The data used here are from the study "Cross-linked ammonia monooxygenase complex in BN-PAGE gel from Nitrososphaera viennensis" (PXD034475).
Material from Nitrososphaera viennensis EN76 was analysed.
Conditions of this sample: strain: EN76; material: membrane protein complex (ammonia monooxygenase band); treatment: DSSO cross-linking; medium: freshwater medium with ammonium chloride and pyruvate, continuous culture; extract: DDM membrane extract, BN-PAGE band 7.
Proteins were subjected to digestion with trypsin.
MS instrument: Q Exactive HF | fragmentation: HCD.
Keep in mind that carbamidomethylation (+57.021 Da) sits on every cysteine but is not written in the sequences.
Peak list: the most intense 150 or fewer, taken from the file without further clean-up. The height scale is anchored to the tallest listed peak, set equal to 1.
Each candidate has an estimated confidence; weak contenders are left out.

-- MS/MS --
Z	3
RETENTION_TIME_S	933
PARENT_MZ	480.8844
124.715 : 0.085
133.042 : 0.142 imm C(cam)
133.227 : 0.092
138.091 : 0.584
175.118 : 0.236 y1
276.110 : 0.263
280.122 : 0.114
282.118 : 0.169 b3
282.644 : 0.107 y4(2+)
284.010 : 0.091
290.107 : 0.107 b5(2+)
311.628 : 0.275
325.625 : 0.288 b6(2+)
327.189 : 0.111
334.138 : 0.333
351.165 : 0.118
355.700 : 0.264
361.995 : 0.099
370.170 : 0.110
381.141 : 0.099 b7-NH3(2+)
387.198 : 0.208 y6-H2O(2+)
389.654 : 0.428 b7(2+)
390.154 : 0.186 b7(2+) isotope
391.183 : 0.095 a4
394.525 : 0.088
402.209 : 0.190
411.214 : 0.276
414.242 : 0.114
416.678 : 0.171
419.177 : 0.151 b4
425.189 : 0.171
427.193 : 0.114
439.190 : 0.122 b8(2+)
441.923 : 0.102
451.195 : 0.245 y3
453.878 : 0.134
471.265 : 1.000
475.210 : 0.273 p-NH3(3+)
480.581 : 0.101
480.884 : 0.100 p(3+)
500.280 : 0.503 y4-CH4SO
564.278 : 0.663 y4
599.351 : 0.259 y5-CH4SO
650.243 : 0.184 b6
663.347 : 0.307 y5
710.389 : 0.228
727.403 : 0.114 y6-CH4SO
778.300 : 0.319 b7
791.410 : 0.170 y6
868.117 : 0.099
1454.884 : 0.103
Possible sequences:
  SGHHCAQVLM[Oxidation]ER	firm, 99%
Elemental formula: C57H93N21O19S2 | Calculated mass: 1439.6398 Da | Precursor error: -5.8 ppm | Explained intensity: 50% | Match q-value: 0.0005 | Protein match: cysteine desulfurase (sufS, A0A060HFV0) | Protein's organism: Nitrososphaera viennensis | Neutral mass: 1439.631 Da